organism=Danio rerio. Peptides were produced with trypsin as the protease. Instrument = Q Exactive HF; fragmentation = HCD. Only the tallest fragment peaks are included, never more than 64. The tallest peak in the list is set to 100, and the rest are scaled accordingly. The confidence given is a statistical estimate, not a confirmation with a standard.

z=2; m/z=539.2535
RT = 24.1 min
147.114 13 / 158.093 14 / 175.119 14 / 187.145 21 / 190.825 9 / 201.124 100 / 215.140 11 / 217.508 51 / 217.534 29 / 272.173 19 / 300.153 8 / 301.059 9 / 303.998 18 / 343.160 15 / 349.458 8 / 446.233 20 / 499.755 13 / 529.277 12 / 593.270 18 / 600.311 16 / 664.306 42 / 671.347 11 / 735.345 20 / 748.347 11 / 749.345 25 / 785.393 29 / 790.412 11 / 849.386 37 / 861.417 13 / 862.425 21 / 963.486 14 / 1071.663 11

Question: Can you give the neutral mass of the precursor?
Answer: A neutral mass of 1076.492 Da follows from (m/z − 1.00728) × 2.

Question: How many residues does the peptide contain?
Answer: Number of residues: 10.

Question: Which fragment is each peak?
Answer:
158.093	y1-17
175.119	y1
201.124	a2
343.160	b3
446.233	y4
593.270	y5
600.311	y6-64
664.306	y6
671.347	y7-64
735.345	y7
785.393	y8-64
849.386	y8

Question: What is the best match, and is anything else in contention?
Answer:
#1 DINAAM[Oxidation]AAER (near certain, 99%)

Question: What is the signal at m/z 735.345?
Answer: The ion at m/z 735.345 is y7, corresponding to the last 7 residues (AAMAAER), charge 1+.

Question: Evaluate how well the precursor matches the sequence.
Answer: m/z (calc) = 539.2533; error = +0.4 ppm.

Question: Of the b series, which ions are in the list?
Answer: b3.